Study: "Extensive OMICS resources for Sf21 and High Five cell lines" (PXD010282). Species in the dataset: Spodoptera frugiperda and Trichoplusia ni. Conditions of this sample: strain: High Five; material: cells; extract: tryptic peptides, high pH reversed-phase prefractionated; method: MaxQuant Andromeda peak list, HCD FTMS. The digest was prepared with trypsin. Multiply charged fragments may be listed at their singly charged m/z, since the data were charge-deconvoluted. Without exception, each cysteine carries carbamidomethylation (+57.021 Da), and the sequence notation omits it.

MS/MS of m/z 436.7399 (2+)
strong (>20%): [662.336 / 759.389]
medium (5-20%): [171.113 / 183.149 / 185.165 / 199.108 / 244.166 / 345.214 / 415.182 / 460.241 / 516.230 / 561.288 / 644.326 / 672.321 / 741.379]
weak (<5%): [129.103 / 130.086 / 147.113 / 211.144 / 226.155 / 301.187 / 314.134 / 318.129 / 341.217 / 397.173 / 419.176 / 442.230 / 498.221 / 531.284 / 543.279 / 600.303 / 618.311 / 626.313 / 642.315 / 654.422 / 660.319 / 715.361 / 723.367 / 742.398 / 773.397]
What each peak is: 147.113 [y1]; 244.166 [y2]; 345.214 [y3]; 460.241 [y4]; 561.288 [y5]; 662.336 [y6]; 759.389 [y7]; 211.144 [b2]; 129.103 [y1-H2O]; 130.086 [y1-NH3]; 226.155 [y2-H2O]; 442.230 [y4-H2O]; 543.279 [y5-H2O]; 644.326 [y6-H2O]; 741.379 [y7-H2O]; 183.149 [a2]; 171.113 [PT-CO internal]; 199.108 [PT internal]; 314.134 [DTP internal]; 318.129 [TTD internal]; 415.182 [PTTD internal]; 419.176 [TTDT internal]; 516.230 [PTTDT internal]
Match: LPTTDTPK
Reliability: 99%
Close rivals: nothing close
Modified residues: none; Formula: C38H65N9O14; Theoretical neutral mass: 871.4651 Da; Intensity explained: 85%; Bond coverage: 7 of 7; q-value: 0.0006; Taxon: Trichoplusia ni